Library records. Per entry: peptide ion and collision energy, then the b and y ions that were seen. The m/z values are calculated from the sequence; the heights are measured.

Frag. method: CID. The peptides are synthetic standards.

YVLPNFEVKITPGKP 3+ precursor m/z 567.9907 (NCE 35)
263.14 150 b2+
376.22 50 b3+
398.24 10 y4+
420.27 10 y8++
615.35 10 y11++
663.87 539 y12++
720.42 999 y13++
769.95 40 y14++
793.95 60 b14++

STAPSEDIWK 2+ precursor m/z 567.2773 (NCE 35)
189.09 40 b2+
260.12 60 b3+
333.19 30 y2+
437.72 460 y7++
446.28 20 y3+
473.24 729 y8++
523.76 10 y9++
561.30 20 y4+
688.28 20 b7+
690.35 20 y5+
777.38 50 y6+
801.36 30 b8+
874.43 999 y7+
945.47 330 y8+
987.44 30 b9+

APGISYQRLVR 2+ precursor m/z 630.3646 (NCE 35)
226.12 132 b3+
274.19 73 y2+
339.20 103 b4+
387.27 191 y3+
417.75 279 y6++
426.23 44 b5+
437.23 73 b8++
461.27 88 y7++
493.77 88 b9++
517.81 103 y8++
543.37 176 y4+
546.32 514 y9++
589.30 59 b6+
594.85 543 y10++
671.43 73 y5+
834.49 264 y6+
873.46 162 b8+
921.53 147 y7+
986.54 132 b9+
1034.61 29 y8+
1085.61 999 b10+
1091.63 59 y9+

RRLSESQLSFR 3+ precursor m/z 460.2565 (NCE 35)
157.11 78 b2++
175.12 470 y1+
213.65 20 b3++
257.17 118 b4++
261.66 39 y4++
313.21 176 b2+
322.19 725 y2+
325.68 39 y5++
365.20 255 b6++
369.20 20 y6++
409.22 940 y3+
426.29 137 b3+
429.23 568 b7++
433.72 78 y7++
477.24 39 y8++
485.78 235 b8++
513.33 78 b4+
522.30 920 y4+
529.29 881 b9++
533.78 39 y9++
602.83 999 b10++
611.83 431 y10++
642.37 59 b5+
650.36 235 y5+
729.40 39 b6+
737.39 411 y6+
866.44 39 y7+
953.47 59 y8+
1066.55 59 y9+

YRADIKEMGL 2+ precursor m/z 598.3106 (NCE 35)
189.12 110 y2+
320.17 250 b2+
374.21 50 b6++
391.21 30 b3+
403.21 10 y7++
438.73 300 y8++
449.21 50 y4+
504.25 659 b8++
506.24 999 b4+
516.78 20 y9++
532.76 460 b9++
577.30 170 y5+
619.32 490 b5+
690.39 470 y6+
747.41 609 b6+
805.41 40 y7+
876.46 529 b7+
1007.50 50 b8+
1064.52 20 b9+

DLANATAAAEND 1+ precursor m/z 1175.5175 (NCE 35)
377.13 30 y3+
448.17 30 y4+
485.24 50 b5+
519.20 60 y5+
586.28 80 b6+
657.32 190 b7+
691.29 260 y7+
728.36 669 b8+
799.39 749 b9+
876.37 120 y9+
928.44 999 b10+
1042.48 889 b11+

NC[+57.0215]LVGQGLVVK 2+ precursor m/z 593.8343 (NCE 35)
246.18 70 y2+
258.18 30 y5++
275.08 290 b2+
345.25 110 y3+
388.16 490 b3+
458.33 40 y4+
487.23 470 b4+
515.36 130 y5+
536.81 90 y10++
544.25 40 b5+
643.41 80 y6+
672.31 60 b6+
700.44 999 y7+
729.33 30 b7+
799.50 599 y8+
842.42 80 b8+
912.59 480 y9+
941.49 110 b9+
1040.56 130 b10+

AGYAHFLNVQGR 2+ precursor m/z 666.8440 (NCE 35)
232.14 40 y2+
292.13 80 b3+
360.20 110 y3+
363.17 40 b4+
380.69 10 b7++
459.27 110 y4+
485.76 679 y8++
487.25 80 b9++
500.23 350 b5+
521.28 260 y9++
573.31 360 y5+
579.79 20 b11++
602.81 240 y10++
631.33 150 y11++
647.29 440 b6+
686.39 739 y6+
760.38 210 b7+
833.46 999 y7+
874.42 90 b8+
970.52 450 y8+
973.49 130 b9+
1041.56 60 y9+
1101.55 80 b10+
1158.57 20 b11+

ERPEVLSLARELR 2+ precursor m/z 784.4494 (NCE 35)
286.15 100 b2+
288.20 150 y2+
512.25 150 b4+
576.33 50 b10++
640.85 100 b11++
641.88 400 y11++
697.39 749 b12++
719.93 999 y12++
724.40 100 b6+
757.47 100 y6+
1056.65 150 y9+
1151.65 200 b10+
1280.70 100 b11+
1282.75 250 y11+
1393.78 100 b12+

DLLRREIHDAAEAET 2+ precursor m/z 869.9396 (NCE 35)
449.19 10 y4+
498.30 40 b4+
517.30 200 b8++
574.81 889 b9++
591.26 40 y6+
610.33 60 b10++
645.85 80 b11++
654.40 200 b5+
699.34 20 y12++
706.29 20 y7+
710.37 440 b12++
745.89 120 b13++
755.88 50 y13++
783.45 20 b6+
810.41 579 b14++
812.43 999 y14++
843.35 60 y8+
896.53 20 b7+
956.43 30 y9+
1033.59 50 b8+
1085.47 10 y10+
1148.62 110 b9+
1241.58 30 y11+

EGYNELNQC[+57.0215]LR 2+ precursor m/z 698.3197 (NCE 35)
288.20 90 y2+
350.13 20 b3+
448.23 500 y3+
464.18 30 b4+
523.76 90 y8++
576.29 719 y4+
593.22 80 b5+
605.29 130 y9++
633.80 30 y10++
690.34 999 y5+
706.30 40 b6+
803.42 739 y6+
820.35 40 b7+
932.46 290 y7+
948.41 50 b8+
1046.50 170 y8+
1108.44 20 b9+
1221.52 100 b10+